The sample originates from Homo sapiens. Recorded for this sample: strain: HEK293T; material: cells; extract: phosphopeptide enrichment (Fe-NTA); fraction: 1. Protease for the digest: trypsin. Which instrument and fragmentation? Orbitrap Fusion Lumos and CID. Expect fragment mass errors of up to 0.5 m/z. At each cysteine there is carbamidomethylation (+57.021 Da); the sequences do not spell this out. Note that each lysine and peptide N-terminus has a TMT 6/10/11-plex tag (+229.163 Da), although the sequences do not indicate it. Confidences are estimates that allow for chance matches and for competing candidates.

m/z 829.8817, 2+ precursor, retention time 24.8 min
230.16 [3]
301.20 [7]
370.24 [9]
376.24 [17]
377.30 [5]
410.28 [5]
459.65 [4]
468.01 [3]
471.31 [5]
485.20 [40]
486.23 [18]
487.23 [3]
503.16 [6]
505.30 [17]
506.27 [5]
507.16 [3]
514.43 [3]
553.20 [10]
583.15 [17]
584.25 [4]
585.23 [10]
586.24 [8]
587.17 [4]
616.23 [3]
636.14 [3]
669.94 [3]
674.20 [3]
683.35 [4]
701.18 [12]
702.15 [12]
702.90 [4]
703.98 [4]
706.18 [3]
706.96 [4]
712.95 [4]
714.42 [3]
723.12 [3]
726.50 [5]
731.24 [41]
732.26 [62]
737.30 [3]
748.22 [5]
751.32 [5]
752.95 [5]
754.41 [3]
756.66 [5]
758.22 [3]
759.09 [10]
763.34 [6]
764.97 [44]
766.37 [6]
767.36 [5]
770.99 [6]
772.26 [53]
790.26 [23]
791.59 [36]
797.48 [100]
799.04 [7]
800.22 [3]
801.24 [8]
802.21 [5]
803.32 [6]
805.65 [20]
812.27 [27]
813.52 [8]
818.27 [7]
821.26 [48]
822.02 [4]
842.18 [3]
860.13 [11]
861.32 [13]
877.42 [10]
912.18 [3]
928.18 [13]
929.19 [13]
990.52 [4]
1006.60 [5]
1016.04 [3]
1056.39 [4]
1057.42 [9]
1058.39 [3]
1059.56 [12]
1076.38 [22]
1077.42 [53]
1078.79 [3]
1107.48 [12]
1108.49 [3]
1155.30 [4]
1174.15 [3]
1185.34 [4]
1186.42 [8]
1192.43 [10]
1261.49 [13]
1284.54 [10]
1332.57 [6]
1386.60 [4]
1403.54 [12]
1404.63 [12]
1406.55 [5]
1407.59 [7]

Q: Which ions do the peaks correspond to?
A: 376.24 is y1, 505.30 is y2, 731.24 is y4, 860.13 is y5, 1076.38 is y7, 301.20 is b1, 468.01 is b2, 583.15 is b3, 928.18 is b6, 616.23 is y3-H2O, 370.24 is b2-H3PO4, 485.20 is b3-H3PO4, 701.18 is b5-H3PO4, 1056.39 is b8-H3PO4, 1185.34 is b9-H3PO4, 821.26 is p-H2O²⁺, 377.30 is y1+i, 486.23 is b3-H3PO4+i, 506.27 is y2+i, 584.25 is b3+i

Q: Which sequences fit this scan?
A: AS[Phospho]DSEEPEEK
Estimated probability: 95%
Also possible: n/a